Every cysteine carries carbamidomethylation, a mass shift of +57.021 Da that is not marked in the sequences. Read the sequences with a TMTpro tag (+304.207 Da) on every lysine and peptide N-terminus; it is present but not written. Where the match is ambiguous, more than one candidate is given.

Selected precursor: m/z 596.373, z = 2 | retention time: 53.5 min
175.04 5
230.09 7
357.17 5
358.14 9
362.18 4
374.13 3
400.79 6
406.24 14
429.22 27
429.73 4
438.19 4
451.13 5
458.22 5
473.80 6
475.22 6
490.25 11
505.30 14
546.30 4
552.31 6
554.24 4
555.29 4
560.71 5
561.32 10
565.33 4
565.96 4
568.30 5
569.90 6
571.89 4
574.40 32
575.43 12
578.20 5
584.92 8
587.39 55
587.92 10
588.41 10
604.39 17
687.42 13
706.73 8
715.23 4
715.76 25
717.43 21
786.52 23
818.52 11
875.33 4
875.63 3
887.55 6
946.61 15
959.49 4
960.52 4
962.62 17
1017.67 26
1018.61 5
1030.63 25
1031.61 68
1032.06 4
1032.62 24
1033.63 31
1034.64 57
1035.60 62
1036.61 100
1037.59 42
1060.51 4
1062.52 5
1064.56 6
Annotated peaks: 175.04 (y1); 357.17 (y4-NH3); 374.13 (y4); 406.24 (b1); 458.22 (y5-NH3); 475.22 (y5); 505.30 (b2); 587.39 (precursor-H2O 2+); 604.39 (b3); 687.42 (y7); 717.43 (b4); 786.52 (y8); 818.52 (b5); 875.63 (b6); 946.61 (b7); 1017.67 (b8); 1018.61 (b8 isotope)
Ranking:
  TVVITGAAR (very high)
PTMs: only the fixed ones | Elemental formula: C46[13C]7H95N13[15N]2O15 | Intensity explained: 25% | Bonds covered: 8 of 8 | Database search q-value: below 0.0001 | Source protein: 3-alpha-(Or 20-beta)-hydroxysteroid dehydrogenase (KY5_1543, A0A291Q4B4) | Neutral mass: 1190.731 Da

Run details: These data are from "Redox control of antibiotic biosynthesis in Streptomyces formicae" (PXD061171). Sample: Streptomyces formicae. Recorded for this sample: material: whole-cell biomass; medium: SFM agar; time: 5 days growth. Proteolysis: trypsin. The peptide ions were fragmented by CID; the mass spectrometer was Orbitrap Eclipse. Low-resolution MS/MS; allow 0.5 m/z on fragment masses.